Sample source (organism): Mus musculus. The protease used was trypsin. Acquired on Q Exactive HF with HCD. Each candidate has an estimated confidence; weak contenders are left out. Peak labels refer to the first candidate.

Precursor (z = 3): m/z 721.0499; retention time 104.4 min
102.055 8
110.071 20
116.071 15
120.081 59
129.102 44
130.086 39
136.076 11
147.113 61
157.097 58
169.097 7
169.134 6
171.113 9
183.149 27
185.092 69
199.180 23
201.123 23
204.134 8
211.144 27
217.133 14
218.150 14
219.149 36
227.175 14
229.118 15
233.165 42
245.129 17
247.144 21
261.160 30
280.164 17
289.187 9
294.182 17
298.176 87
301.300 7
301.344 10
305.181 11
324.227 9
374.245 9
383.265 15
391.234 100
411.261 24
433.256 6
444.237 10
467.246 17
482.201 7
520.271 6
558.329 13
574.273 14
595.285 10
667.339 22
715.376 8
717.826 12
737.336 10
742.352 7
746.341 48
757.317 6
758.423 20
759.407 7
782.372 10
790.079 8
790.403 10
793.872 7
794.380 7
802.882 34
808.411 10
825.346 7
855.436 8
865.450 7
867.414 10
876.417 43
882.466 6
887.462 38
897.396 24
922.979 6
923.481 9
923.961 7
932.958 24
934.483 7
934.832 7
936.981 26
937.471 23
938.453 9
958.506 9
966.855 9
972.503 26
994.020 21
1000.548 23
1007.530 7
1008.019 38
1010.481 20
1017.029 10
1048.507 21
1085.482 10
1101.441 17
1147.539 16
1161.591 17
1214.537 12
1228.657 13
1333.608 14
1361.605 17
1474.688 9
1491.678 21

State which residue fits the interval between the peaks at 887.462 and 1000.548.
The step is 113.086; leucine or isoleucine (L/I) has residue mass 113.084 and matches it.

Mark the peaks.
y1 +K 147.113, y2 +A 218.150, y3 +A 289.187, y8(2+) 467.246, y9 +D 1048.507, y10 +I 1161.591, y14(2+) 808.411, b3 +YLR 433.256, b3(2+) 217.133, b6 +IPD 758.423, b7 +E 887.462, b7(2+) 444.237, b8 +I 1000.548, b10 +ID 1228.657, b15(2+) 936.981, b16(2+) +A 972.503, b17(2+) +A 1008.019, y1-H2O 129.102, y1-NH3 130.086, y2-NH3 201.123, y16-NH3(2+) 934.483, precursor-NH3(3+) 715.376, imm. E 102.055, imm. Y 136.076

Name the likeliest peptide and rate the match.
1. YLRIPDEIIDMVREEAAK, probability 0.99